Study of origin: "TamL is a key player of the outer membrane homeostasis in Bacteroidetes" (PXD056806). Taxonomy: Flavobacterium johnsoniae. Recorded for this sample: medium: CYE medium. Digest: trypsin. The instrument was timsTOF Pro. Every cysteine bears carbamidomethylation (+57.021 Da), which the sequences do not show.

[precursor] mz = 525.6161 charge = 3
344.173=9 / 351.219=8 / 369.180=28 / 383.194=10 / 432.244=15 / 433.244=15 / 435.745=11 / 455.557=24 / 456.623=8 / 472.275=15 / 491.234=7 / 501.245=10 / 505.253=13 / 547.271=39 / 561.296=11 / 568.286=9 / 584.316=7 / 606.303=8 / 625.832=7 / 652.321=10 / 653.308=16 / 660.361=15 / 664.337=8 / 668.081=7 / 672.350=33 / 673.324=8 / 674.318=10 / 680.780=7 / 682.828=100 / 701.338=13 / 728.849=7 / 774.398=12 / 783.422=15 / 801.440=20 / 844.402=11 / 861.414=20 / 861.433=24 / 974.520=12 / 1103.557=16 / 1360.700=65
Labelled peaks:
432.244: y4
472.275: b4
547.271: y5
660.361: y6
672.350: y12-NH3++
774.398: y7
783.422: b7-H2O
801.440: b7
844.402: y8-NH3
861.433: y8
974.520: y9
1103.557: y10
1360.700: y12
Assignment: TIEKELSNLDGVEK
Assignment confidence: near certain
PTMs: none; Chemical formula: C67H115N17O26; Error: +4.2 ppm; Cleavages seen: 8 of 13; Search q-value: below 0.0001; Stretches of unproven order: T1-I2, E3-K4, G11-K14